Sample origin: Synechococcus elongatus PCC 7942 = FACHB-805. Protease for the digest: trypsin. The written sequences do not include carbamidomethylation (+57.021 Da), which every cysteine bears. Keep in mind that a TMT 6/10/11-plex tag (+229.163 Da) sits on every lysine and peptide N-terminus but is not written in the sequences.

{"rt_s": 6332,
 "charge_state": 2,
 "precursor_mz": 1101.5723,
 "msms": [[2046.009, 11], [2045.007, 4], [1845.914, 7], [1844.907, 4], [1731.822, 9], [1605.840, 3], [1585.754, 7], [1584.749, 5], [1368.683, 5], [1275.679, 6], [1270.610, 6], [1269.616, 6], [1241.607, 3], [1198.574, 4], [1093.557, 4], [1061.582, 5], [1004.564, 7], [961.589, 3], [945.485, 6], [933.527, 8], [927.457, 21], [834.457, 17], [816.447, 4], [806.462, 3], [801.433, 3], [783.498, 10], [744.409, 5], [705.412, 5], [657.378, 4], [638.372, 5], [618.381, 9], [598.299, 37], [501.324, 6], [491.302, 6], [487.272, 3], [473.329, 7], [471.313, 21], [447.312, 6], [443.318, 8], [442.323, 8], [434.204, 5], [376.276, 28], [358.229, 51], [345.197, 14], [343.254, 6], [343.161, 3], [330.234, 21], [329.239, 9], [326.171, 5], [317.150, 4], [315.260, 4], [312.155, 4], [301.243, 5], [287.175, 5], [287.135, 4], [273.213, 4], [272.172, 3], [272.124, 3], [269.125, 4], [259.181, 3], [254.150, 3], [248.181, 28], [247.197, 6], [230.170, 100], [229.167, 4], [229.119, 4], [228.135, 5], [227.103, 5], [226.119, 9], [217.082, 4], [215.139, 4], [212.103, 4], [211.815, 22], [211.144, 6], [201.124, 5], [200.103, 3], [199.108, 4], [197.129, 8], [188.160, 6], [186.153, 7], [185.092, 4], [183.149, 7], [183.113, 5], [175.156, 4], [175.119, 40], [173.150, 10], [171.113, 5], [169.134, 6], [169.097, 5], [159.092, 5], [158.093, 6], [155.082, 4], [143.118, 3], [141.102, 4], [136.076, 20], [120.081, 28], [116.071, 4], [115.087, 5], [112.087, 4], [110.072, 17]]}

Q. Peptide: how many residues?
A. 17 amino acid residues.

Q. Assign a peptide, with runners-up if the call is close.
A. QIFSEVAGVDLTDFFER
Confidence in the match: very strong

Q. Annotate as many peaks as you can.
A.
112.09 imm. R-NH3
120.08 imm. F
158.09 y1-NH3
175.12 y1
228.14 internal-VAG
230.17 intact tag
272.12 internal-GVD
287.14 y2-NH3
330.23 a1
343.16 internal-AGVD
358.23 b1
434.20 y3-NH3
443.32 a2
471.31 b2
598.30 y4
618.38 b3
705.41 b4
806.46 a5
816.45 b5-H2O
834.46 b5
927.46 y7
933.53 b6
1004.56 b7
1061.58 b8
1198.57 y10
1269.62 y11
1270.61 y11 iso1
1275.68 b10
1368.68 y12
1584.75 y14
1585.75 y14 iso1
1731.82 y15
1844.91 y16
1845.91 y16 iso1

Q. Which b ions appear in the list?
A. b1, b2, b3, b4, b5, b6, b7, b8 and b10.

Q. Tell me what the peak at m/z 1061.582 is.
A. You are looking at b8 at m/z 1061.582, which corresponds to the first 8 residues (QIFSEVAG), charge 1+.

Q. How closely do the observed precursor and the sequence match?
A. theoretical_mz=1101.5676; error=+4.2 ppm.